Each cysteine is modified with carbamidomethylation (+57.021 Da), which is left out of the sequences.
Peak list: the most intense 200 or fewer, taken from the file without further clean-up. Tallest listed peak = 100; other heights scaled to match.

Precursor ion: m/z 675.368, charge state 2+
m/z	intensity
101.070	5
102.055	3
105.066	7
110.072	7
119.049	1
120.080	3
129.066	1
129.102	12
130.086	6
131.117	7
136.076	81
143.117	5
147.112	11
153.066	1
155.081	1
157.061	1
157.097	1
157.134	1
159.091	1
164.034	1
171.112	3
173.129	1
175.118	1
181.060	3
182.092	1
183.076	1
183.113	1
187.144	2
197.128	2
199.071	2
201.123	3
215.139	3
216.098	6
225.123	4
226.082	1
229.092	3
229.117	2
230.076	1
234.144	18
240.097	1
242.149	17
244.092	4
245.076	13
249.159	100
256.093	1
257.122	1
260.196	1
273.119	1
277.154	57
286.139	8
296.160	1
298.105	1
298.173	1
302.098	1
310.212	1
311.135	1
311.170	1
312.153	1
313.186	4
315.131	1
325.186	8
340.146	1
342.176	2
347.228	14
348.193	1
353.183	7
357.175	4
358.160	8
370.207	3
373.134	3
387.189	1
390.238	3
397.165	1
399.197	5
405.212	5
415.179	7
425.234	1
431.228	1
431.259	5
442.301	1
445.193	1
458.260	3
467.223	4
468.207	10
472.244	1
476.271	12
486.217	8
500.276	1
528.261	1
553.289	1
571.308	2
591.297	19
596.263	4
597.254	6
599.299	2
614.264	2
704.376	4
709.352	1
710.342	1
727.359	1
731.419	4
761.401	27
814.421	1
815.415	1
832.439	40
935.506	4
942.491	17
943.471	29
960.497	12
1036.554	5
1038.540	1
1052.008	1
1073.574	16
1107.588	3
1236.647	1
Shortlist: {"LYIQAGIDELSK": "99%"}
Elemental formula: C61H100N14O20; Matched intensity: 77%; Bonds covered: 11 of 11; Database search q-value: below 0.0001; Protein: Lipoprotein (HMPREF9195_00249, A0AA87NRG9); Protein positions: 141-152; Observed mass: 1348.721 Da
Peak labels: 147.11 is y1, 234.14 is y2, 347.23 is y3, 476.27 is y4, 591.30 is y5, 704.38 is y6, 761.40 is y7, 832.44 is y8, 960.50 is y9, 1073.57 is y10, 1236.65 is y11, 277.15 is b2, 390.24 is b3, 129.10 is y1-H2O, 130.09 is y1-NH3, 458.26 is y4-H2O, 814.42 is y8-H2O, 942.49 is y9-H2O, 943.47 is y9-NH3, 249.16 is a2, 129.07 is internal AG, 143.12 is internal GI-CO, 171.11 is internal GI, 173.13 is internal LS-CO, 183.11 is internal LS-H2O, 201.12 is internal LS, 229.12 is internal ID, 242.15 is internal IQ, 245.08 is internal DE, 257.12 is internal QAG, 286.14 is internal GID, 313.19 is internal IQA, 357.18 is internal AGID, 358.16 is internal IDE, 370.21 is internal IQAG, 405.21 is internal YIQ, 415.18 is internal GIDE, 445.19 is internal DELS, 101.07 is immonium Q, 102.06 is immonium E, 136.08 is immonium Y
Likely interfering peptide: NEATGFGVAVVMR, 2+, precursor 675.84. Ions: 175.12 is y1, 244.09 is b2, 315.13 is b3, 731.42 is y7, 935.51 is y9, 1036.55 is y10, 1107.59 is y11

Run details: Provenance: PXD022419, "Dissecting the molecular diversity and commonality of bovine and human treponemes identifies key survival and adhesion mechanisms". Cleavage enzyme: trypsin. Measurements were performed with Q Exactive as the instrument.